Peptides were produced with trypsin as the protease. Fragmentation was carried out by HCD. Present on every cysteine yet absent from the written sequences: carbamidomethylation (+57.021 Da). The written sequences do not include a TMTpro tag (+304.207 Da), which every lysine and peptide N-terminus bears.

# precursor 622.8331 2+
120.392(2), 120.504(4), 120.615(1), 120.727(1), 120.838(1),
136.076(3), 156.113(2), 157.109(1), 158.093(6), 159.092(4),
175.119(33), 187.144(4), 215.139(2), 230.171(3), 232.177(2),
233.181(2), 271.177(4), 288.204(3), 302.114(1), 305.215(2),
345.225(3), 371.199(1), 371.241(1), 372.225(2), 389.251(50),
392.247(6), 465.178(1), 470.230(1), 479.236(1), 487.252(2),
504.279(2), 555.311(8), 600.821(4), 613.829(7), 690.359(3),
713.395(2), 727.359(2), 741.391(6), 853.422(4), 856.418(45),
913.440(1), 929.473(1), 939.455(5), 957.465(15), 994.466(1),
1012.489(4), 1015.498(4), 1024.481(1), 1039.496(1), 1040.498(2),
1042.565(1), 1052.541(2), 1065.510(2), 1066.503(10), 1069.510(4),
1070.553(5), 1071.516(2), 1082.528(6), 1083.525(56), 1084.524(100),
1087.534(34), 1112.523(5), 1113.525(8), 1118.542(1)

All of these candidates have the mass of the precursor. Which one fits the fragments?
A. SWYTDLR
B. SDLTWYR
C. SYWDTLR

The answer is C.

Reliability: 99%
Peak assignments: 136.08 (immonium Y), 157.11 (y1-H2O), 158.09 (y1-NH3), 159.09 (immonium W), 175.12 (y1), 187.14 (internal TL-CO), 215.14 (internal TL), 271.18 (y2-NH3), 288.20 (y2), 302.11 (internal WD), 305.22 (intact tag), 371.24 (y3-H2O), 372.23 (y3-NH3), 389.25 (y3), 392.25 (b1), 465.18 (internal YWD), 487.25 (y4-NH3), 504.28 (y4), 555.31 (b2), 613.83 (prec-H2O²⁺), 690.36 (y5), 713.40 (a3), 741.39 (b3), 853.42 (y6), 856.42 (b4), 929.47 (a5), 939.46 (b5-H2O), 957.47 (b5), 1052.54 (b6-H2O), 1070.55 (b6)